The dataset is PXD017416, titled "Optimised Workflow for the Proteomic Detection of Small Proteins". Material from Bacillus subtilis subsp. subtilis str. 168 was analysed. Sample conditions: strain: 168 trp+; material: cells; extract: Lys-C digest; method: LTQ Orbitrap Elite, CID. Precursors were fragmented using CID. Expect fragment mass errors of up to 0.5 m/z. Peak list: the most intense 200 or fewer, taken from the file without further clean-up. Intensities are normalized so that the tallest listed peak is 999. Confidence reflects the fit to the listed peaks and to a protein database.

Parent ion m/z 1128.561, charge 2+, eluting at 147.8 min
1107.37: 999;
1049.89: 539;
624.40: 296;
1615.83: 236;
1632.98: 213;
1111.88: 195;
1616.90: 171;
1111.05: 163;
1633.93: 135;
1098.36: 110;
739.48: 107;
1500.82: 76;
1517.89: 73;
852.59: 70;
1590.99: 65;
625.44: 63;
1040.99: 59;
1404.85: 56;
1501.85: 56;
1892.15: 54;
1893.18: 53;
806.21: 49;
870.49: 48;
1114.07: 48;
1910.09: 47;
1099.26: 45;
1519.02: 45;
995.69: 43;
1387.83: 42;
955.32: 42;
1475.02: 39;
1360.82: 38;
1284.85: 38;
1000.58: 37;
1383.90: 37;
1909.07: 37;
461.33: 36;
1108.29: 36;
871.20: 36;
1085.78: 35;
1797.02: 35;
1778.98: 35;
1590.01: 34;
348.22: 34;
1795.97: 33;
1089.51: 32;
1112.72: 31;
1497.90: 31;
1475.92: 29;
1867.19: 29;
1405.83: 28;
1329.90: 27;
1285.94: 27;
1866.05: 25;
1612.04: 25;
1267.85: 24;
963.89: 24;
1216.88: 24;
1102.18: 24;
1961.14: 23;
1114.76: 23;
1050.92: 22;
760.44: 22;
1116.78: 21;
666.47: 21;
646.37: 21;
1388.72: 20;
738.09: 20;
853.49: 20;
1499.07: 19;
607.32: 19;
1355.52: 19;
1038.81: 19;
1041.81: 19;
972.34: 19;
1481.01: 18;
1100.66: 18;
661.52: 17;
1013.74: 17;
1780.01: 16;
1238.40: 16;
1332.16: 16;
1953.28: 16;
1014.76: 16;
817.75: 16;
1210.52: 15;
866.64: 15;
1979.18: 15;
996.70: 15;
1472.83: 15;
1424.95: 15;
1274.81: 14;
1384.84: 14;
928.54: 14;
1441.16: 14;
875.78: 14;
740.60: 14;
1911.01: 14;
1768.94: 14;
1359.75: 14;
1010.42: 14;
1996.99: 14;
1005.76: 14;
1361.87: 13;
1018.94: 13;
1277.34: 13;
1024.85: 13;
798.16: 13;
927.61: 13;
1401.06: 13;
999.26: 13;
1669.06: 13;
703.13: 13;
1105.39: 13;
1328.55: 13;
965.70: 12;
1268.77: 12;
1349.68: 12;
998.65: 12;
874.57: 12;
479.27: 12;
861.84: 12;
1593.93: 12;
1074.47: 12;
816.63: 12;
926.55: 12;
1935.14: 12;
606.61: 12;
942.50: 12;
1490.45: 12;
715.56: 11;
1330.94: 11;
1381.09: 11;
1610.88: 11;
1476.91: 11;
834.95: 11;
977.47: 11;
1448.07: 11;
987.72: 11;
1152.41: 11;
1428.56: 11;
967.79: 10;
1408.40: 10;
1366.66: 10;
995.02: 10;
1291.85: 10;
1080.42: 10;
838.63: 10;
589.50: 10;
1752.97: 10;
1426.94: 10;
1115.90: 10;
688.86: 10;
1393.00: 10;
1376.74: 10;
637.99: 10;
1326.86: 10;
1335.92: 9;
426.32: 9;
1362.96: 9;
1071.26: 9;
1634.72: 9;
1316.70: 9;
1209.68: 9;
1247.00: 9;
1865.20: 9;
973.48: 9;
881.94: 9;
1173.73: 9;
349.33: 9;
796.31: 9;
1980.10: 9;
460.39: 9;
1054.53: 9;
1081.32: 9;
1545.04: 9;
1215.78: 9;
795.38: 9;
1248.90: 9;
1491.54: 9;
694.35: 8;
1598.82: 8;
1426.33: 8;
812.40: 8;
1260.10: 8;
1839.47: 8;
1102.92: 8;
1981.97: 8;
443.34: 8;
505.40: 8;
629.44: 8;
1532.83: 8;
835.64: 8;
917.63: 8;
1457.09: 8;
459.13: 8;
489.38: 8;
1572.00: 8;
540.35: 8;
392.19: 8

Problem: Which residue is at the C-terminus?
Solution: Lysine, written K.

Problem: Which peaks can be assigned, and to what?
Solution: [(348.22, "y3"), (461.33, "y4"), (624.40, "y5"), (625.44, "y5 13C"), (646.37, "b6"), (739.48, "y6"), (740.60, "y6 13C"), (806.21, "y13++"), (852.59, "y7"), (853.49, "y7 13C"), (870.49, "y14++"), (1049.89, "y18++"), (1267.85, "y10-NH3"), (1268.77, "y10-NH3 13C"), (1284.85, "y10"), (1285.94, "y10 13C"), (1383.90, "y11"), (1384.84, "y11 13C"), (1387.83, "b12-NH3"), (1388.72, "b12-NH3 13C"), (1404.85, "b12"), (1405.83, "b12 13C"), (1497.90, "y12"), (1499.07, "y12 13C"), (1500.82, "b13-NH3"), (1501.85, "b13-NH3 13C"), (1517.89, "b13"), (1519.02, "b13 13C"), (1615.83, "b14-NH3"), (1616.90, "b14-NH3 13C"), (1632.98, "b14"), (1633.93, "b14 13C"), (1778.98, "b15-NH3"), (1780.01, "b15-NH3 13C"), (1795.97, "b15"), (1797.02, "b15 13C"), (1892.15, "b16-NH3"), (1893.18, "b16-NH3 13C")]

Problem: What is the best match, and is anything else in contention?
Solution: (carb)-DATGEELNVRYLIDYLSNK, strong, 85%; or other, very weak, 15%

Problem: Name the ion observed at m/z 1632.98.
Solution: You are looking at b14 at m/z 1632.98, which corresponds to the first 14 residues (DATGEELNVRYLID), charge 1+.

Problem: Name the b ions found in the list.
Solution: b6, b12, b13, b14 and b15.